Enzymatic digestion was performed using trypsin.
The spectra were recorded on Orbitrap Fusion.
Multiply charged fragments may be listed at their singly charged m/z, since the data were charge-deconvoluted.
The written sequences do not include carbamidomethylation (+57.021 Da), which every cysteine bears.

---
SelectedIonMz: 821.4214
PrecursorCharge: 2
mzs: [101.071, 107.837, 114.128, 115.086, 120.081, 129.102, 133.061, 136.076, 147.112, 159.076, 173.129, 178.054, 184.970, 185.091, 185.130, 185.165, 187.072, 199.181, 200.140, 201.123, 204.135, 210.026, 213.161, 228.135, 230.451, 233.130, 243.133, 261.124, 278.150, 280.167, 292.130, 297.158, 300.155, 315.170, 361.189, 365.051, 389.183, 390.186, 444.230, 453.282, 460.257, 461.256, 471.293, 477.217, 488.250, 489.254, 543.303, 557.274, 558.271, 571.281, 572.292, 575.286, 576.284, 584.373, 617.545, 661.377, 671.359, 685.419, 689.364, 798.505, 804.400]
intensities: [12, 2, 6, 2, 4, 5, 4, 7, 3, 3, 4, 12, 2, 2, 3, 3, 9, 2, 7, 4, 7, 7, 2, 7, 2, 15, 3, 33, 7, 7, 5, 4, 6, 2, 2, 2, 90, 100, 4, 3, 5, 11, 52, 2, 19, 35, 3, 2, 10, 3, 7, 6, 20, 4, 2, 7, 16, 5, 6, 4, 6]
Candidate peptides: {"DALENDGEITLPGIGK": 0.90}
Molecular formula: C70H116N18O27
Error: +1.5 ppm
Bonds covered: 8 of 15
Explained peaks: 147.11 is y1, 204.14 is y2, 471.29 is y5, 584.37 is y6, 685.42 is y7, 798.51 is y8, 187.07 is b2, 300.16 is b3, 129.10 is y1-H2O, 159.08 is a2